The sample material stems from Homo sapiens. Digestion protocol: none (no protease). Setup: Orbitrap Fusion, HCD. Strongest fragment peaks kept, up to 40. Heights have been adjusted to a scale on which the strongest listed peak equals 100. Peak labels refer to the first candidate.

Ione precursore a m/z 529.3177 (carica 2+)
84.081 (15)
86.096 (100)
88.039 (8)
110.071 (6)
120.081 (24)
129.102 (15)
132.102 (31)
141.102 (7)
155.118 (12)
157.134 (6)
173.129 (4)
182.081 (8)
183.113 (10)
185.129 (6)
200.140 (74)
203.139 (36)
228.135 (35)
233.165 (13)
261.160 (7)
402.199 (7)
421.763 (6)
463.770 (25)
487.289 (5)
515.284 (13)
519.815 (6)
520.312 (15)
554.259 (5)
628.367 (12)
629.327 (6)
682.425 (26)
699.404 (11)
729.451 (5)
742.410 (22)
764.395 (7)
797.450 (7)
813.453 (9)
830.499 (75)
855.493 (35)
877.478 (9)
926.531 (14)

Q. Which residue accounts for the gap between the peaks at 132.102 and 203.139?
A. The difference is 71.037, which corresponds to alanine (A), residue mass 71.037.

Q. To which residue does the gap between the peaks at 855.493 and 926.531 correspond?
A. Delta = 71.038; match: alanine (A) (residue mass 71.037).

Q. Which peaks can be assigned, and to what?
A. 84.081 imm(K-NH3) | 86.096 imm(L/I) | 88.039 imm(D) | 132.102 y1 | 185.129 y2-H2O | 200.140 a2 | 203.139 y2 | 228.135 b2 | 402.199 TDKG internal | 463.770 b9 2+ | 520.312 p-H2O 2+ | 629.327 b6 | 729.451 y7 | 742.410 b7 | 830.499 y8 | 855.493 b8 | 926.531 b9

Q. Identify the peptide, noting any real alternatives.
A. NITDKGIIAL (prob. 0.99)

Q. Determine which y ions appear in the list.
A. y1, y2, y7 and y8.

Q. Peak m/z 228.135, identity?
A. Peak m/z 228.135 -> b2: the first 2 residues (NI), charge 1+.

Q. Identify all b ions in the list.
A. b2, b6, b7, b8 and b9.